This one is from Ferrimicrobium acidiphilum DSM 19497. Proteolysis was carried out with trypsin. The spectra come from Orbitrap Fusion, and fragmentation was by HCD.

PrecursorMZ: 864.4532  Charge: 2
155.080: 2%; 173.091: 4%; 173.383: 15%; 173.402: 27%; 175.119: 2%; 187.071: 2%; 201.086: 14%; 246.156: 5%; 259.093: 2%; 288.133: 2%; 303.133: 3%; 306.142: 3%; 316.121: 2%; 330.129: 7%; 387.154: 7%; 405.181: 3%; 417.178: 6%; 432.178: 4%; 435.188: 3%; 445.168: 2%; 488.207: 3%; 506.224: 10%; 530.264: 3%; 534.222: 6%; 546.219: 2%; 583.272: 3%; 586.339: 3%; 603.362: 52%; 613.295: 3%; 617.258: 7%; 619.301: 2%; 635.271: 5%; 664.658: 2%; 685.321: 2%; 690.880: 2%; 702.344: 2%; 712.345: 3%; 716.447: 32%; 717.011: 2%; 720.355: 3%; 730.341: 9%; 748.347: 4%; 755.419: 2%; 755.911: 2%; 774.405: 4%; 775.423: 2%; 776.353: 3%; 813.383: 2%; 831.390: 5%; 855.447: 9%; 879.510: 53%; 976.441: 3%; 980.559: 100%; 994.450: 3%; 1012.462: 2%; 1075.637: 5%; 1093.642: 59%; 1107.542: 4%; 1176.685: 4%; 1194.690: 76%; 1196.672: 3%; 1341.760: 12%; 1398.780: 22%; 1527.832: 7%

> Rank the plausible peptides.
AEEGFTLTYLPFIAR (almost certain)

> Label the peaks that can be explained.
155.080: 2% n/a; 173.091: 4% a2; 173.383: 15% n/a; 173.402: 27% n/a; 175.119: 2% y1; 187.071: 2% int EG; 201.086: 14% b2; 246.156: 5% y2; 259.093: 2% int EE; 288.133: 2% n/a; 303.133: 3% n/a; 306.142: 3% n/a; 316.121: 2% n/a; 330.129: 7% b3; 387.154: 7% b4; 405.181: 3% n/a; 417.178: 6% n/a; 432.178: 4% n/a; 435.188: 3% int EGFT; 445.168: 2% n/a; 488.207: 3% n/a; 506.224: 10% a5; 530.264: 3% n/a; 534.222: 6% b5; 546.219: 2% n/a; 583.272: 3% n/a; 586.339: 3% y5-NH3; 603.362: 52% y5; 613.295: 3% n/a; 617.258: 7% b6-H2O; 619.301: 2% n/a; 635.271: 5% b6; 664.658: 2% n/a; 685.321: 2% n/a; 690.880: 2% y12-H2O²⁺; 702.344: 2% n/a; 712.345: 3% n/a; 716.447: 32% y6; 717.011: 2% n/a; 720.355: 3% a7; 730.341: 9% b7-H2O; 748.347: 4% b7; 755.419: 2% y13-H2O²⁺; 755.911: 2% y13-NH3²⁺; 774.405: 4% n/a; 775.423: 2% n/a; 776.353: 3% n/a; 813.383: 2% n/a; 831.390: 5% b8-H2O; 855.447: 9% prec-H2O²⁺; 879.510: 53% y7; 976.441: 3% n/a; 980.559: 100% y8; 994.450: 3% b9-H2O; 1012.462: 2% b9; 1075.637: 5% y9-H2O; 1093.642: 59% y9; 1107.542: 4% b10-H2O; 1176.685: 4% y10-H2O; 1194.690: 76% y10; 1196.672: 3% n/a; 1341.760: 12% y11; 1398.780: 22% y12; 1527.832: 7% y13

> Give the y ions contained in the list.
y1, y2, y5, y6, y7, y8, y9, y10, y11, y12 and y13.

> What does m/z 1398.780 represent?
The peak at m/z 1398.780 is assigned to y12, which represents the last 12 residues (GFTLTYLPFIAR), charge 1+.